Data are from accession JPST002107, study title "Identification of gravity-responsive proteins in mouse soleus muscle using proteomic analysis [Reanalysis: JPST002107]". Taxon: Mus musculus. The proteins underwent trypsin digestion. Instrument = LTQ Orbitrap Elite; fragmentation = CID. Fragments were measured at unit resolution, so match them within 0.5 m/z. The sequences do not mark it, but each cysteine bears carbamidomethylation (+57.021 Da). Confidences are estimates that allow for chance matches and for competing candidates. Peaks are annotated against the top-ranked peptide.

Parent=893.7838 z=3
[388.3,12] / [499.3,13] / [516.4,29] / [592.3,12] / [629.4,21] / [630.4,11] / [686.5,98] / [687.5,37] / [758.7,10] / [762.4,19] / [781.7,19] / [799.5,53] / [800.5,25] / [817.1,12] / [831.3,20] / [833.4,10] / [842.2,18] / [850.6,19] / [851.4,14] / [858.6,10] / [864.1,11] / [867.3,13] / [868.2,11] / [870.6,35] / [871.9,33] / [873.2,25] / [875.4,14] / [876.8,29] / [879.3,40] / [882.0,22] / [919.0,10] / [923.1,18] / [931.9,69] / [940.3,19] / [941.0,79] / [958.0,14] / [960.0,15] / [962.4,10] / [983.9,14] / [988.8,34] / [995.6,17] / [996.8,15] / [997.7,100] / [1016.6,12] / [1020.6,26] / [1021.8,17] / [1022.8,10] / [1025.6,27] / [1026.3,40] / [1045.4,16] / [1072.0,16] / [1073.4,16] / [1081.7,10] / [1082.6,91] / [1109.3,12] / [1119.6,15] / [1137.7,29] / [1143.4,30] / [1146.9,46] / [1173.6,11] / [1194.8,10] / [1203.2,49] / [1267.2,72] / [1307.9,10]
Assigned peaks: 388.3 is y3, 499.3 is y4-NH3, 516.4 is y4, 629.4 is y5, 686.5 is y6, 687.5 is y6 M+1, 799.5 is y7, 800.5 is y7 M+1, 833.4 is b7-H2O, 850.6 is y15^2, 870.6 is y8, 941.0 is b16^2, 962.4 is b8-H2O, 997.7 is b17^2, 1026.3 is b18^2, 1072.0 is y19^2, 1082.6 is b19^2, 1137.7 is y20^2 or b20-H2O^2, 1146.9 is b20^2, 1203.2 is b21^2, 1267.2 is b22^2
Best candidate: EFEMSNLQ[Deamidated]SKIEDEQAIGIQLQK [0.45]; alternatively EFEMSNLQSKIEDEQ[Deamidated]AIGIQLQK [0.30]; alternatively EFEMSN[Deamidated]LQSKIEDEQAIGIQLQK [0.05]
Localization is not certain.
Measured neutral mass: 2678.330 Da